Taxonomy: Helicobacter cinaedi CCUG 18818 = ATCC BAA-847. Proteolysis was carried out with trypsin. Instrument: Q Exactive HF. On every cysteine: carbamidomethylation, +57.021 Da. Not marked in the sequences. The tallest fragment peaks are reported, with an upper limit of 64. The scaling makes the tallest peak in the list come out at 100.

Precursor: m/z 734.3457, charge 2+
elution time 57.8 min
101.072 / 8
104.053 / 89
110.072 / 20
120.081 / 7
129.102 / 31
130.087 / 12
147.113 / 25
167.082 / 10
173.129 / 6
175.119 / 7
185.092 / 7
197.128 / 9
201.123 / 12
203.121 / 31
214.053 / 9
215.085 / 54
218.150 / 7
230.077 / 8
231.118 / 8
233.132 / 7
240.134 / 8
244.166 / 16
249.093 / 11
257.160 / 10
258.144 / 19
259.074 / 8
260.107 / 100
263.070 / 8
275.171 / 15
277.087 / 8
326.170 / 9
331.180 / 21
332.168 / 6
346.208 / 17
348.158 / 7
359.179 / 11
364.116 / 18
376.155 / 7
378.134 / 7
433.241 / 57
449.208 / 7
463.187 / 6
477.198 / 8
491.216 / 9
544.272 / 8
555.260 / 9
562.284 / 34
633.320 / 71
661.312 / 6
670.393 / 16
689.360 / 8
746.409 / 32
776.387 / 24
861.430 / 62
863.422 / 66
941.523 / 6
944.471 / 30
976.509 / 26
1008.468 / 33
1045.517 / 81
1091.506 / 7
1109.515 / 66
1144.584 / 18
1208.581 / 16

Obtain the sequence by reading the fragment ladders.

Precursor m/z 734.3457, charge 2+, neutral mass 1466.677 Da.

y ions in order from the C-terminus, measured from water plus a proton (19.018):
y1 147.113: +128.095 = K
y2 275.171: +128.058 = Q
y3 346.208: +71.037 = A
y4 433.241: +87.033 = S
y5 562.284: +129.043 = E
y6 633.320: +71.036 = A
y7 746.409: +113.089 = L/I
y8 861.430: +115.021 = D
y9 1008.468: +147.038 = M(+15.99)
y10 1109.515: +101.047 = T
y11 1208.581: +99.066 = V
Gap between the last y ion and the whole peptide (MH+): 259.10 = a gap that may be C(+57.02) + V, or M + Q (this step gives no order)

b series read N-terminus first; origin at a proton (1.007):
b? 260.107: +259.100 = a gap that may be C(+57.02) + V, or M + Q (this step gives no order)
b? 359.179: +99.072 = V

These singly charged ions give only part of the sequence: <gap 259.100>VTM[Oxidation]DLAESAQK. L stands for leucine or isoleucine, which have the same mass.

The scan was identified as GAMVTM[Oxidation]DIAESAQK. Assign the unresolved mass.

The gap of 259.100 is GAM, calculated 259.099.
The peptide's calculated mass is 1466.675 Da.

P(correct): 99%
Labelled peaks:
260.107,b3
104.053,immonium M
1045.517,y10-CH4SO
633.320,y6
1109.515,y10
861.430,y8
433.241,y4
562.284,y5
1008.468,y9
746.409,y7
129.102,y1-H2O
203.121,internal MV-CO
944.471,y9-CH4SO
147.113,y1
331.180,a4
258.144,y2-NH3
1144.584,y11-CH4SO
364.116,internal TM[Oxidation]D
346.208,y3
1208.581,y11
275.171,y2
130.087,y1-NH3
201.123,internal VT
359.179,b4
249.093,internal TM[Oxidation]
257.160,y2-H2O
555.260,y10++
231.118,internal MV
101.072,a2
263.070,internal M[Oxidation]D
544.272,y5-H2O
348.158,internal VTM[Oxidation]
1091.506,y10-H2O
376.155,internal M[Oxidation]DI
463.187,internal VTM[Oxidation]D
661.312,y12-H2O++
173.129,internal VT-CO